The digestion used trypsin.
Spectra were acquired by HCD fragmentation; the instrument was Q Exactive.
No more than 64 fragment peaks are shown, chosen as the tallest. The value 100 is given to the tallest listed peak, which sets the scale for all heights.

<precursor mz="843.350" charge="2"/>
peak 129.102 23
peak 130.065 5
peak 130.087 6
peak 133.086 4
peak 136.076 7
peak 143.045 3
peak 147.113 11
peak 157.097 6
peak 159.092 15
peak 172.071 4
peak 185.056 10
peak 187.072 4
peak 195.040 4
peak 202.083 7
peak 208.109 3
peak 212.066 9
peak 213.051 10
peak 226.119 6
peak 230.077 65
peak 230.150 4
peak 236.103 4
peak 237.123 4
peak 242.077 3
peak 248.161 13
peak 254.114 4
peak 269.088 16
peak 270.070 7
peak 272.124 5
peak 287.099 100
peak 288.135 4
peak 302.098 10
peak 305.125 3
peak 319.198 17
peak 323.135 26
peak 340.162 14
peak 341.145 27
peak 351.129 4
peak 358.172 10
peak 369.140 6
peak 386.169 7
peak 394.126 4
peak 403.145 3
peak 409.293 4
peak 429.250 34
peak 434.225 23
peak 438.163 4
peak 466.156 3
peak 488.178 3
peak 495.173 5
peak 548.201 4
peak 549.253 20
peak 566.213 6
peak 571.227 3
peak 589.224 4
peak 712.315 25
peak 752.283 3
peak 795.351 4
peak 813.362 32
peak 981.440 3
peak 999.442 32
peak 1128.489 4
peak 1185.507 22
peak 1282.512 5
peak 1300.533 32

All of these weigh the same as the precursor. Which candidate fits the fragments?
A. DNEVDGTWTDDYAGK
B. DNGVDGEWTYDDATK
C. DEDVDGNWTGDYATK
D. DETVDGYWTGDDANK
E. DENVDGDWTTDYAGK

Option B. Matched b and y ions per candidate: 2 for A, 14 for B, 3 for C, 1 for D and 1 for E.

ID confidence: confident
Assignments: 129.102 (y1-H2O); 130.087 (y1-NH3); 136.076 (immonium Y); 147.113 (y1); 157.097 (GV internal); 159.092 (immonium W); 172.071 (NG internal); 187.072 (GE internal); 202.083 (a2); 212.066 (b2-H2O); 213.051 (b2-NH3); 230.077 (b2); 230.150 (y2-H2O); 248.161 (y2); 269.088 (b3-H2O); 270.070 (b3-NH3); 272.124 (GVD internal); 287.099 (b3); 288.135 (WT internal); 302.098 (DGE internal); 319.198 (y3); 358.172 (a4); 369.140 (b4-NH3); 386.169 (b4); 394.126 (YDD internal); 403.145 (DDAT internal); 434.225 (y4); 488.178 (DGEW internal); 495.173 (TYDD internal); 549.253 (y5); 712.315 (y6); 795.351 (y7-H2O); 813.362 (y7); 981.440 (y8-H2O); 999.442 (y8); 1128.489 (y9); 1185.507 (y10); 1282.512 (y11-H2O); 1300.533 (y11)